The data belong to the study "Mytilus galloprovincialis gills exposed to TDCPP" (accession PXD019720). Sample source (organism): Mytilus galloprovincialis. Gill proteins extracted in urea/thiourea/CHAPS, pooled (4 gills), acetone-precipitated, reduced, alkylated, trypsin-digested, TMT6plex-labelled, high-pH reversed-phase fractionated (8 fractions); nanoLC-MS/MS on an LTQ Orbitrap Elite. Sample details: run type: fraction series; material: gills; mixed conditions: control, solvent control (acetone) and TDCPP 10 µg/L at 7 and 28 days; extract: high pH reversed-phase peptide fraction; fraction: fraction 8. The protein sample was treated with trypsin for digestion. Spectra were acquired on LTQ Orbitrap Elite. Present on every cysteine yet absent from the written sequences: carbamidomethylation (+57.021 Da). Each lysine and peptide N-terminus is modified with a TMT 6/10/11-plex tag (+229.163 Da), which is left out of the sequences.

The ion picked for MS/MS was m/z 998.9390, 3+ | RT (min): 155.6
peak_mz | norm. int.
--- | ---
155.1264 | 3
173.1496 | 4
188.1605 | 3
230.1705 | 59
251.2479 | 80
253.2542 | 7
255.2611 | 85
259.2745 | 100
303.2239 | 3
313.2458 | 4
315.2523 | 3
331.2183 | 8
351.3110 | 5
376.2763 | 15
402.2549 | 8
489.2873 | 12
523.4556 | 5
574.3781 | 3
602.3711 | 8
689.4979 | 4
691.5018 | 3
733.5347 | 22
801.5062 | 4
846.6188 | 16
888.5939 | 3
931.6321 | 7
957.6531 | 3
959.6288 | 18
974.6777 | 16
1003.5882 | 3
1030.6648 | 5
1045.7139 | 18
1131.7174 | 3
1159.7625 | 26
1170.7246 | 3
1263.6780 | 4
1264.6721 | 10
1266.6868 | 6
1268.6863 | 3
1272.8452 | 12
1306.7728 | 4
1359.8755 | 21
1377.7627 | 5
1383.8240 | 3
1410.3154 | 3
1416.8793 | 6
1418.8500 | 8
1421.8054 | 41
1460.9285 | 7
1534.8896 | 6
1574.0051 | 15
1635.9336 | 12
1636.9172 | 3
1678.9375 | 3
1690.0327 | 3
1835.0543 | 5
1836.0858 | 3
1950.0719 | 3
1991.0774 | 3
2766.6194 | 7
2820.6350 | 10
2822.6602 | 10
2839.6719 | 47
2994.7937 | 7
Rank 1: TASLKAEFDLTSLNAQLKK
Conf.: confident
Precursor error: +0.5 ppm
Share of listed intensity explained: 44%
Bond coverage: 17 of 18
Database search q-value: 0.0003
Species: Mytilus galloprovincialis
Peak identities: 376.2763 (y1) | 733.5347 (y2) | 846.6188 (y3) | 974.6777 (y4) | 1045.7139 (y5) | 1159.7625 (y6) | 1272.8452 (y7) | 1359.8755 (y8) | 1460.9285 (y9) | 1574.0051 (y10) | 331.2183 (b1) | 402.2549 (b2) | 489.2873 (b3) | 602.3711 (b4) | 959.6288 (b5) | 1030.6648 (b6) | 1306.7728 (b8) | 1421.8054 (b9) | 1534.8896 (b10) | 1635.9336 (b11) | 957.6531 (y4-NH3) | 303.2239 (a1) | 574.3781 (a4) | 931.6321 (a5) | 2994.7937 (precursor) | 230.1705 (tag ion)